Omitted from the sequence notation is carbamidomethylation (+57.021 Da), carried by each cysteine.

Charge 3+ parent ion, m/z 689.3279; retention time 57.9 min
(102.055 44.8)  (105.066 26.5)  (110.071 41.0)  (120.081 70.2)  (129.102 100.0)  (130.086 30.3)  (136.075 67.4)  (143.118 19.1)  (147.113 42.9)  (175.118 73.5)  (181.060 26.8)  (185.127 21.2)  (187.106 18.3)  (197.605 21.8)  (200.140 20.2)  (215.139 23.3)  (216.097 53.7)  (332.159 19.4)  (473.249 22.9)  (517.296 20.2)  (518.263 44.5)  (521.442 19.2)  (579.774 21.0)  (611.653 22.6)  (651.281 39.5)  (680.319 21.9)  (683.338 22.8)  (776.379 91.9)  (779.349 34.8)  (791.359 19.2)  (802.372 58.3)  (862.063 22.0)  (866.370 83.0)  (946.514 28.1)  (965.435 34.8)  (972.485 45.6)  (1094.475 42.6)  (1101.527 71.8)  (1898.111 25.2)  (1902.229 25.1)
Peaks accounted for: y1 = 175.12, y5 = 651.28, y7 = 866.37, y8 = 965.44, y9 = 1094.48, b9 = 972.49, b10 = 1101.53, y7-CH4SO = 802.37, E immonium = 102.06, H immonium = 110.07
Putative peptide: VPHPMVDPVEVSQNM(+15.99)TNR
ID confidence: probable, 90%
Modifications: oxidation on M15
Calculated mass: 2064.9721 Da
Matched intensity: 35%
Backbone bonds with an ion: 5 of 17
Protein match: Serine aminopeptidase S33 domain-containing protein (AXG93_3137s1070, A0A176W3S4)
Taxon: Marchantia polymorpha

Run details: Organism(s): Marchantia polymorpha. Experimental condition: run type: fraction series; material: thallus with rhizoids; pooled conditions: Tak-1, Tak-2, Mpfer-1, Mpmri-1; extract: strong cation exchange fractionation; fraction: SCX fraction 7. Peptides were generated by digestion with trypsin. Measured on Q Exactive Plus (HCD).